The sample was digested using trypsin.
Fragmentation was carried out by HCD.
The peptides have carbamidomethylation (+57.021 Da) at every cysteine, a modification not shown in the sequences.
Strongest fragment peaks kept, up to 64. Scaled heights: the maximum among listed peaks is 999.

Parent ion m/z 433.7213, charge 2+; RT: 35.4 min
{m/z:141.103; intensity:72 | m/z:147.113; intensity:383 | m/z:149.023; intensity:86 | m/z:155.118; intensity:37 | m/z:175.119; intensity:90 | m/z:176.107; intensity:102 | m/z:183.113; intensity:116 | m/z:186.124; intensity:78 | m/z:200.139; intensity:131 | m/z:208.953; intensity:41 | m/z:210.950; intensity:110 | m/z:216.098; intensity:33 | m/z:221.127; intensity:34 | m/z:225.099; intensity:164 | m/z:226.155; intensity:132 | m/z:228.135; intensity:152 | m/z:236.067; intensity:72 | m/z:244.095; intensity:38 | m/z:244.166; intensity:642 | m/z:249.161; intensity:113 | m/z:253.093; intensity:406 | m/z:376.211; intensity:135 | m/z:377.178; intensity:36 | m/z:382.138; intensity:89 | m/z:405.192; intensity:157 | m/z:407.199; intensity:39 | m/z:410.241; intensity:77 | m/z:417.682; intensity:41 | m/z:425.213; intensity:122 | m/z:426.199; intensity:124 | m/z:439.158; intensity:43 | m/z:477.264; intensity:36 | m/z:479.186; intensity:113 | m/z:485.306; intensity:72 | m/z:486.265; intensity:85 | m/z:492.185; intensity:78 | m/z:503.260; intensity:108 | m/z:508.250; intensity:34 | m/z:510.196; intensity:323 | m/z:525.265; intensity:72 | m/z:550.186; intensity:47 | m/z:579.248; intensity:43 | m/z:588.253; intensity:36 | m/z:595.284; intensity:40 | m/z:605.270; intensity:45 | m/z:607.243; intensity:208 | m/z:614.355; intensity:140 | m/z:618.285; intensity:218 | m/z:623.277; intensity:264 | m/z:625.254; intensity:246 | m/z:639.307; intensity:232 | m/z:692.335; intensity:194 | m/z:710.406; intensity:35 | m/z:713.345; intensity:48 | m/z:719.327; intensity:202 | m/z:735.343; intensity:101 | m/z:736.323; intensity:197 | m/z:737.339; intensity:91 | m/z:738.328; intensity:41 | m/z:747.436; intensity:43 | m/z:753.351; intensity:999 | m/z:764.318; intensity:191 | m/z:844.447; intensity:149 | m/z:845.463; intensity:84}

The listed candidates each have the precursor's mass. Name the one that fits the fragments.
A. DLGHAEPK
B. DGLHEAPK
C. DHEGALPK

DHEGALPK (C). b and y ion matches: 4 for A, 4 for B and 10 for C.

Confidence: very strong, 99%
Fragment ions: 147.113 y1, 225.099 a2, 226.155 y2-H2O, 244.166 y2, 253.093 b2, 376.211 y7 2+, 382.138 b3, 425.213 prec-NH3 2+, 439.158 b4, 485.306 y5, 492.185 b5-H2O, 510.196 b5, 595.284 a6, 605.270 b6-H2O, 614.355 y6, 623.277 b6